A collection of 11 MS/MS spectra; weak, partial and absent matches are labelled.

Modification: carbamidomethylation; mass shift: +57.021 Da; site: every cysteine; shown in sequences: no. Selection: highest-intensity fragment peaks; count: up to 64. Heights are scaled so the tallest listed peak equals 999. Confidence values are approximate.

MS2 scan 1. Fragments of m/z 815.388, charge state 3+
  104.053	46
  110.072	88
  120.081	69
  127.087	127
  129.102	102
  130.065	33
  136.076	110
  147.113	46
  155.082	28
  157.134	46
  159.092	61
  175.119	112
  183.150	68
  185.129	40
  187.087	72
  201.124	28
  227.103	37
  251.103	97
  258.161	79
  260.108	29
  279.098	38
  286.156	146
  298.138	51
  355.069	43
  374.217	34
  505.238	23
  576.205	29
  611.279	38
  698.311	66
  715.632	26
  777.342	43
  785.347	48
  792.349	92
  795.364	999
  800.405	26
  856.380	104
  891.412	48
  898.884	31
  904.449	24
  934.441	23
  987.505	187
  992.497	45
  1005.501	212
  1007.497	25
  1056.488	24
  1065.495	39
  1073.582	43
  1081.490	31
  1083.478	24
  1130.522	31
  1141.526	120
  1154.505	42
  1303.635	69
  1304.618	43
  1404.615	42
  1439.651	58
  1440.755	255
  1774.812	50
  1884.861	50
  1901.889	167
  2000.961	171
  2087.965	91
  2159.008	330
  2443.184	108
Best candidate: VWATADRPEDPSNPLPSGYSER (prob. 0.90)
Cleavages seen: 9 of 21
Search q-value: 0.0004
Organism: Trypanosoma brucei
Measured neutral mass: 2443.142 Da
Residues the ladder does not order: V1-W2, T4-R7, P8-D10, P11-N13, P14-L15, G18-E21
Matched peaks:
  175.119 y1
  611.279 y5
  698.311 y6
  795.364 y7
  1005.501 y9
  1303.635 y12
  2087.965 y19
  2159.008 y20
  286.156 b2
  800.405 b7
  1141.526 b10
  1439.651 b13
  505.238 b9-NH3 2+
  258.161 a2
  227.103 int(PE)
  251.103 int(YS)
  136.076 imm(Y)
  159.092 imm(W)

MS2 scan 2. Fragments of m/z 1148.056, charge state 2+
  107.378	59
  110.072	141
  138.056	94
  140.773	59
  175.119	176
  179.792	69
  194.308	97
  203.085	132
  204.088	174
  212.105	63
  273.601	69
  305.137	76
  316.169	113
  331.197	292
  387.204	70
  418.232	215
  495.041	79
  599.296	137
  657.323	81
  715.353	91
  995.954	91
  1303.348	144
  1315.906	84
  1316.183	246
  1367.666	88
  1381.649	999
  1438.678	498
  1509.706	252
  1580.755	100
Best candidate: AMLAEQAAAGPPQEQQQQSPSK (prob. 0.90)
Cleavages seen: 9 of 21
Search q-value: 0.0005
Organism: Trypanosoma brucei
Measured neutral mass: 2294.097 Da
Residues the ladder does not order: A1-M2, E5-A7, P11-Q18, P20-K22
Matched peaks:
  331.197 y3
  418.232 y4
  1381.649 y12
  1438.678 y13
  1509.706 y14
  1580.755 y15
  203.085 b2
  316.169 b3
  387.204 b4
  715.353 b7
  657.323 y6-NH3

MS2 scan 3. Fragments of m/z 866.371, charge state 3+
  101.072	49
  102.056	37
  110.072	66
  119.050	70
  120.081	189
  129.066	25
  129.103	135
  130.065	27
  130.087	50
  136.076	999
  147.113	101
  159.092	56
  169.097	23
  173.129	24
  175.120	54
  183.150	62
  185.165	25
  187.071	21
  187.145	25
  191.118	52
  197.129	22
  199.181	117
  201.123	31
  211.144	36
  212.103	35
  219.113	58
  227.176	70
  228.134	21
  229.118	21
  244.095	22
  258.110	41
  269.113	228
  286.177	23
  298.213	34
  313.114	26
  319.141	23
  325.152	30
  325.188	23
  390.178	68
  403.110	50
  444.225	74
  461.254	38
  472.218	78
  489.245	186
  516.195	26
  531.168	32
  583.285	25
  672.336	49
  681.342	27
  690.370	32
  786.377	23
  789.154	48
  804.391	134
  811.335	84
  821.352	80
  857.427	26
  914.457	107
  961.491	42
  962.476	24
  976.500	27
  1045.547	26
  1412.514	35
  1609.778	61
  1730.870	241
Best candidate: AFGNVSLDPGNQGGAGGDAGAGDDDLYS (prob. 0.60)
Measured neutral mass: 2596.091 Da
Matched peaks:
  269.113 y2
  219.113 b2
  390.178 b4
  489.245 b5
  804.391 b8
  472.218 b5-NH3
  672.336 b7-NH3
  786.377 b8-H2O
  191.118 a2
  461.254 a5
  129.066 int(GA)
  173.129 int(SL-CO)
  187.071 int(DA)
  201.123 int(SL)
  229.118 int(LD)
  244.095 int(GDA)
  319.141 int(FGN)
  403.110 int(GDDD)
  101.072 imm(Q)
  120.081 imm(F)
  136.076 imm(Y)

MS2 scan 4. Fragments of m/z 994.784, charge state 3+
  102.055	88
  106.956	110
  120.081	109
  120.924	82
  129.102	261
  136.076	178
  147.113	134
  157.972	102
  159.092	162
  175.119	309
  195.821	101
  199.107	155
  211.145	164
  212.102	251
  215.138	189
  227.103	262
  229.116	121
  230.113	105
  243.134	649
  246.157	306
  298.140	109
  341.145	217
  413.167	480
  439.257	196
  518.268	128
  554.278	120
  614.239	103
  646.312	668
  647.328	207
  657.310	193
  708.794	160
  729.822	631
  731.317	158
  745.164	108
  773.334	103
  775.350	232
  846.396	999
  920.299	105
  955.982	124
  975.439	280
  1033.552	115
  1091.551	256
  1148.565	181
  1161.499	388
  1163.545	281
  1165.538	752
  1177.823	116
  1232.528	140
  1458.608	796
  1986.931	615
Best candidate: IEVEGEPIVEDEANPEADAEAEAEAEAR (prob. 0.90)
Cleavages seen: 11 of 27
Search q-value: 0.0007
Organism: Trypanosoma brucei
Measured neutral mass: 2981.330 Da
Residues the ladder does not order: I1-E2, V3-E6, P7-N14, P15-E16, D18-A19, A23-E26
Matched peaks:
  175.119 y1
  246.157 y2
  646.312 y6
  775.350 y7
  846.396 y8
  975.439 y9
  1161.499 y11
  1232.528 y12
  729.822 y14 2+
  243.134 b2
  657.310 b6
  215.138 a2
  199.107 int(EP-CO)
  211.145 int(PI)
  212.102 int(NP)
  227.103 int(EP)
  298.140 int(PEA)
  341.145 int(NPE)
  413.167 int(EGEP)
  439.257 int(EPIV)
  102.055 imm(E)

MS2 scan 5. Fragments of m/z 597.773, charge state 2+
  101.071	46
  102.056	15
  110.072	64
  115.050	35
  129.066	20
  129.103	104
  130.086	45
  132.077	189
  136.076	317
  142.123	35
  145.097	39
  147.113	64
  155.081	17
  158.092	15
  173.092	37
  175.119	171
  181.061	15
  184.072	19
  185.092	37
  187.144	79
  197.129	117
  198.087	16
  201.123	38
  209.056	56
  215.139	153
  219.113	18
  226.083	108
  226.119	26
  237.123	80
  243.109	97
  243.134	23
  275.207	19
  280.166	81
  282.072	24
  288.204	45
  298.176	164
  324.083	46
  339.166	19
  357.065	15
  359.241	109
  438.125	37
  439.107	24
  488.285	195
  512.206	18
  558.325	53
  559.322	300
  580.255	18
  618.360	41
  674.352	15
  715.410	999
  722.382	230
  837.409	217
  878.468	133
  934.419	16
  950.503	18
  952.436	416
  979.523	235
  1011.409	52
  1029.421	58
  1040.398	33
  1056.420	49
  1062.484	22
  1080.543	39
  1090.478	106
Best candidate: NQDDYAEALR (prob. 0.99)
Cleavages seen: 8 of 9
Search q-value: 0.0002
Organism: Trypanosoma brucei
Measured neutral mass: 1193.531 Da
Residues the ladder does not order: N1-Q2
Matched peaks:
  175.119 y1
  288.204 y2
  359.241 y3
  488.285 y4
  559.322 y5
  280.166 y5 2+
  722.382 y6
  837.409 y7
  952.436 y8
  243.109 b2
  158.092 y1-NH3
  934.419 y8-H2O
  1062.484 y9-H2O
  226.083 b2-NH3
  101.071 imm(Q)
  102.056 imm(E)
  136.076 imm(Y)

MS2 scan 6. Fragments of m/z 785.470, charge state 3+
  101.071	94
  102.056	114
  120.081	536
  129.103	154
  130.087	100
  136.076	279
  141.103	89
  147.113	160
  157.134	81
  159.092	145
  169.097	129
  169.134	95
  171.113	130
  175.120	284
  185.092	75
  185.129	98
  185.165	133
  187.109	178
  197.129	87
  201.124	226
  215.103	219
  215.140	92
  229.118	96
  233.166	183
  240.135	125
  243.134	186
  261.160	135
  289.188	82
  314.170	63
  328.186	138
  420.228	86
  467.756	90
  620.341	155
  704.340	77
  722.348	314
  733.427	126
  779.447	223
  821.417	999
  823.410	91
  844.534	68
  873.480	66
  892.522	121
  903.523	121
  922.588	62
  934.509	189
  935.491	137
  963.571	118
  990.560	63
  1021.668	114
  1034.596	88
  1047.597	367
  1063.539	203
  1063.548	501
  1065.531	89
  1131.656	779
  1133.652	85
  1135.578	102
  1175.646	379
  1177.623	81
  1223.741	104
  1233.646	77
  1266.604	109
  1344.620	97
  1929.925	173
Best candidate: LFLVRPPVVTTPAALTQLYVR (prob. 0.90)
Cleavages seen: 9 of 20
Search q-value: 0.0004
Organism: Trypanosoma brucei
Measured neutral mass: 2353.388 Da
Residues the ladder does not order: L1-F2, L3-V8, T16-V20
Matched peaks:
  175.120 y1
  779.447 y6
  892.522 y7
  963.571 y8
  1034.596 y9
  1131.656 y10
  261.160 b2
  922.588 b8
  1021.668 b9
  1223.741 b11
  420.228 y3-NH3
  233.166 a2
  240.135 int(PAA)
  101.071 imm(Q)
  120.081 imm(F)
  136.076 imm(Y)

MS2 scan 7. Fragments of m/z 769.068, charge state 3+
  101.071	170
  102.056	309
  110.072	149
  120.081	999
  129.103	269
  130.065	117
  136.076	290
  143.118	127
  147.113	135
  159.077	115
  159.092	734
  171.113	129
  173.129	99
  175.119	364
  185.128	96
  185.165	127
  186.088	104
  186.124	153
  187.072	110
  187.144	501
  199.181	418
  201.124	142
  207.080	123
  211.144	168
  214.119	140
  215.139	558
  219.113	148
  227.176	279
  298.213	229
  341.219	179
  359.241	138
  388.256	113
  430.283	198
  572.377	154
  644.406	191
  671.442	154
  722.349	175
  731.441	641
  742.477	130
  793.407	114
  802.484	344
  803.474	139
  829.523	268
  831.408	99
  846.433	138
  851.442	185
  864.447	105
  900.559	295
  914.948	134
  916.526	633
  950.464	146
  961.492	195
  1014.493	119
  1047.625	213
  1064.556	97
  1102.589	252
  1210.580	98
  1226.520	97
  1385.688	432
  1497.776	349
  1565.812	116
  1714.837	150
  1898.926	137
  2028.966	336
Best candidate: TLLGETPSFEQWNASTLAALR (prob. 0.90)
Cleavages seen: 9 of 20
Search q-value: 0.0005
Organism: Trypanosoma brucei
Measured neutral mass: 2304.182 Da
Residues the ladder does not order: T1-L2, L3-Q11, T16-L17, A19-L20
Matched peaks:
  175.119 y1
  359.241 y3
  430.283 y4
  644.406 y6
  731.441 y7
  802.484 y8
  916.526 y9
  1102.589 y10
  215.139 b2
  187.144 a2
  101.071 imm(Q)
  102.056 imm(E)
  120.081 imm(F)
  159.092 imm(W)

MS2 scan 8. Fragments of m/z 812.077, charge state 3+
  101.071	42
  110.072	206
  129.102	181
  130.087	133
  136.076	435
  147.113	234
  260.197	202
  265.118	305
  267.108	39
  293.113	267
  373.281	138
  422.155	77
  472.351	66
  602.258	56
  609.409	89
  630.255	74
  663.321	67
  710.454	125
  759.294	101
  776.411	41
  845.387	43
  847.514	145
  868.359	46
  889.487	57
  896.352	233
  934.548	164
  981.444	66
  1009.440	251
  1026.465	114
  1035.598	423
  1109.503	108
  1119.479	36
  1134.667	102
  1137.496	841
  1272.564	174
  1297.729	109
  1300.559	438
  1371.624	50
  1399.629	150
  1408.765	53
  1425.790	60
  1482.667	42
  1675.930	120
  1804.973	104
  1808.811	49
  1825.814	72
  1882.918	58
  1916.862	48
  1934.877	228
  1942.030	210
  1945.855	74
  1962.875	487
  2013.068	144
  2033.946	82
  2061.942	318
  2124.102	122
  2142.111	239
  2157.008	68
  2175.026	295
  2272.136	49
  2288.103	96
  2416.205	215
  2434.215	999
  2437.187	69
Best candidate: YEEAHEHLQYVTSHTHVLLK (prob. 0.99)
Cleavages seen: 18 of 19
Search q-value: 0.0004
Organism: Trypanosoma brucei
Measured neutral mass: 2433.209 Da
Residues the ladder does not order: Y1-E2
Matched peaks:
  147.113 y1
  260.197 y2
  373.281 y3
  472.351 y4
  609.409 y5
  710.454 y6
  847.514 y7
  934.548 y8
  1035.598 y9
  1134.667 y10
  1297.729 y11
  1425.790 y12
  1675.930 y14
  1804.973 y15
  1942.030 y16
  2013.068 y17
  2142.111 y18
  293.113 b2
  422.155 b3
  630.255 b5
  759.294 b6
  896.352 b7
  1009.440 b8
  1137.496 b9
  1300.559 b10
  1399.629 b11
  1825.814 b15
  1962.875 b16
  2061.942 b17
  2175.026 b18
  2288.103 b19
  129.102 y1-H2O
  130.087 y1-NH3
  1408.765 y12-NH3
  2124.102 y18-H2O
  1119.479 b9-H2O
  1482.667 b12-H2O
  1945.855 b16-NH3
  2157.008 b18-H2O
  265.118 a2
  602.258 a5
  868.359 a7
  981.444 a8
  1109.503 a9
  1272.564 a10
  1934.877 a16
  2033.946 a17
  2434.215 precursor
  267.108 int(HE)
  101.071 imm(Q)
  110.072 imm(H)
  136.076 imm(Y)

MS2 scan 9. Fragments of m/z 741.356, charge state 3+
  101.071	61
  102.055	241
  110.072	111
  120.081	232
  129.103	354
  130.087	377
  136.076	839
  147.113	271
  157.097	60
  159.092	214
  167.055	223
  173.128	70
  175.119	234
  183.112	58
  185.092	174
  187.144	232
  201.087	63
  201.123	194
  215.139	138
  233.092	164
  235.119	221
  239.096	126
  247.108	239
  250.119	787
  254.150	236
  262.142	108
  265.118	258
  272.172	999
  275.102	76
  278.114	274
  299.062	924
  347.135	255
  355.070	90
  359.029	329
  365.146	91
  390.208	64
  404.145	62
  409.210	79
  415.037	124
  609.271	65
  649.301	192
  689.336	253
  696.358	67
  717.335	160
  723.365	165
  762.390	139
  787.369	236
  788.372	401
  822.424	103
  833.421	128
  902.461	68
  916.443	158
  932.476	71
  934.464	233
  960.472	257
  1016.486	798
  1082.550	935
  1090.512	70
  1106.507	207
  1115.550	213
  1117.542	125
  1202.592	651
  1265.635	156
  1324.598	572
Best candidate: YDWNAGLAISTNLADVMDPR (prob. 0.60)
Measured neutral mass: 2221.046 Da
Matched peaks:
  175.119 y1
  272.172 y2
  916.443 y8
  822.424 y16 2+
  136.076 imm(Y)
  159.092 imm(W)

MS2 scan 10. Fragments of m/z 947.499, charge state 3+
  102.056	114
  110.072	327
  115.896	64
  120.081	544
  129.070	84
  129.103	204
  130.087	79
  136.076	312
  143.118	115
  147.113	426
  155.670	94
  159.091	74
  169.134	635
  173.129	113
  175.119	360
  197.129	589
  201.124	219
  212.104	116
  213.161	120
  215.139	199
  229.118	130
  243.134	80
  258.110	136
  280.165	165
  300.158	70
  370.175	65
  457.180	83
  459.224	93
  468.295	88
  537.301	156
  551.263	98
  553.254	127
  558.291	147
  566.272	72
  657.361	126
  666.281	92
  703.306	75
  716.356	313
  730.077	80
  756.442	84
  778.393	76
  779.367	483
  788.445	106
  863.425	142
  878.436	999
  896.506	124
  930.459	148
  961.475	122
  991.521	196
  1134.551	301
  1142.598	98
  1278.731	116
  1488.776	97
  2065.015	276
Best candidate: VPVFDVVLLGLGSDGHTASIFPGSQAEK (prob. 0.90)
Cleavages seen: 6 of 27
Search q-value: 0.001
Organism: Trypanosoma brucei
Measured neutral mass: 2839.475 Da
Residues the ladder does not order: V1-P2, V3-D5, V7-I20, P22-E27
Matched peaks:
  147.113 y1
  716.356 y7
  863.425 y8
  197.129 b2
  558.291 b5
  657.361 b6
  129.103 y1-H2O
  130.087 y1-NH3
  169.134 a2
  370.175 int(PGSQ)
  459.224 int(PVFD)
  102.056 imm(E)
  110.072 imm(H)
  120.081 imm(F)

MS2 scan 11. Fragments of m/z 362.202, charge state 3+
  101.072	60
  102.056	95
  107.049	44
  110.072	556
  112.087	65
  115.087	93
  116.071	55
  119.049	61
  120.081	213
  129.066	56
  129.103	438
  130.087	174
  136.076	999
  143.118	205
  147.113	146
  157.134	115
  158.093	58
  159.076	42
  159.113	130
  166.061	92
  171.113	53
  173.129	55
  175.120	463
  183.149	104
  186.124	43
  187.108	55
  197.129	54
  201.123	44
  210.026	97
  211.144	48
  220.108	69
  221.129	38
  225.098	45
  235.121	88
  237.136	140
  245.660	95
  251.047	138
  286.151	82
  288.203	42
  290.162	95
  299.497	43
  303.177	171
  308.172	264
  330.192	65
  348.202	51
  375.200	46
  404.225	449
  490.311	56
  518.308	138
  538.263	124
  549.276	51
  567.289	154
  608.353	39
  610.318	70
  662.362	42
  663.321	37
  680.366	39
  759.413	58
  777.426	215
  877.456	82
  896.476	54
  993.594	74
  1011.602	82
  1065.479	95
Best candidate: AVHPLYTQR (prob. 0.99)
Cleavages seen: 6 of 8
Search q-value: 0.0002
Organism: Trypanosoma brucei
Measured neutral mass: 1083.584 Da
Residues the ladder does not order: A1-V2, P4-L5
Matched peaks:
  175.120 y1
  303.177 y2
  404.225 y3
  567.289 y4
  777.426 y6
  171.113 b2
  308.172 b3
  518.308 b5
  158.093 y1-NH3
  286.151 y2-NH3
  549.276 y4-H2O
  662.362 y5-H2O
  759.413 y6-H2O
  896.476 y7-H2O
  290.162 b3-H2O
  143.118 a2
  490.311 a5
  183.149 int(PL-CO)
  211.144 int(PL)
  235.121 int(HP)
  237.136 int(VH)
  348.202 int(HPL)
  101.072 imm(Q)
  110.072 imm(H)
  112.087 imm(R-NH3)
  136.076 imm(Y)

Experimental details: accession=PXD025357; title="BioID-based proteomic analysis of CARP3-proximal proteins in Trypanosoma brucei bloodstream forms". The specimen is from Trypanosoma brucei. enzyme=trypsin. The spectra were recorded on Q Exactive. Fragments with a clear isotope pattern were recalculated as singly charged ions.